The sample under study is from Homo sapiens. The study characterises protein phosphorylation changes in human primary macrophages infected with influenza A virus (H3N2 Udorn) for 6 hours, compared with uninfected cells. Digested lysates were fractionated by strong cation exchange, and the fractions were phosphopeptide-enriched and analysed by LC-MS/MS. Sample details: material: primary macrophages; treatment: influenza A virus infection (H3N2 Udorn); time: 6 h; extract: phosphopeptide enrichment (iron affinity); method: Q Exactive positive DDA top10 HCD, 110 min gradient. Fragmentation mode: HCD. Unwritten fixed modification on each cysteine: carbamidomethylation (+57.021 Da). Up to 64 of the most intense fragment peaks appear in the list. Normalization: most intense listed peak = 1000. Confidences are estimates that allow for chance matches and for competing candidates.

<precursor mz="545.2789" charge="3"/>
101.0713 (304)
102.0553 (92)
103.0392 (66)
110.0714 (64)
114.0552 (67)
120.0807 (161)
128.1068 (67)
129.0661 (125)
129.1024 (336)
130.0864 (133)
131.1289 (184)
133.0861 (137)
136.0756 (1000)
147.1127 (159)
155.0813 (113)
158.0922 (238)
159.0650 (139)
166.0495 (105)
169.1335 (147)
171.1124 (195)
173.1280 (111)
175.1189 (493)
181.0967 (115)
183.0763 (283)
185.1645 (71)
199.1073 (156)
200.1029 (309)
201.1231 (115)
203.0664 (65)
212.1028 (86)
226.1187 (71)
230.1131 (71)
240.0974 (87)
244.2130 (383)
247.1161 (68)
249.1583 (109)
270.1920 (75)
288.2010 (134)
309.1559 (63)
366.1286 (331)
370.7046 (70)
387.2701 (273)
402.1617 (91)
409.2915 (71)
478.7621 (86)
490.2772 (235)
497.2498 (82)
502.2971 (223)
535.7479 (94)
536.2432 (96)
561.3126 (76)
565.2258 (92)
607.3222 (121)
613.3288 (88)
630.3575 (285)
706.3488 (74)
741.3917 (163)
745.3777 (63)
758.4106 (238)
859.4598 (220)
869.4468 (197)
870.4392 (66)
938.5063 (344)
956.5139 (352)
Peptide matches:
1. AQSDYIPTQQDVLR, probability 99%
Precursor error: +2.5 ppm
Share of listed intensity explained: 59%
Source protein: Guanine nucleotide-binding protein G(i) subunit alpha-2 (GNAI2, P04899)
Protein positions: 164-177
Organism: Homo sapiens
Measured neutral mass: 1632.815 Da
Assigned peaks: 101.0713 (Imm-Q) | 136.0756 (Imm-Y) | 158.0922 (y1-17) | 171.1124 (PT-28 internal) | 175.1189 (y1) | 181.0967 (PT-18 internal) | 183.0763 (b2-17) | 199.1073 (PT internal) | 200.1029 (b2) | 203.0664 (SD internal) | 212.1028 (TQ-18 internal) | 230.1131 (TQ internal) | 270.1920 (y2-18) | 288.2010 (y2) | 366.1286 (SDY internal) | 370.7046 (y6-18^2) | 387.2701 (y3) | 402.1617 (b4) | 478.7621 (y8^2) | 502.2971 (y4) | 565.2258 (b5) | 613.3288 (y5-17) | 630.3575 (y5) | 741.3917 (y6-17) | 758.4106 (y6) | 859.4598 (y7) | 938.5063 (y8-18) | 956.5139 (y8)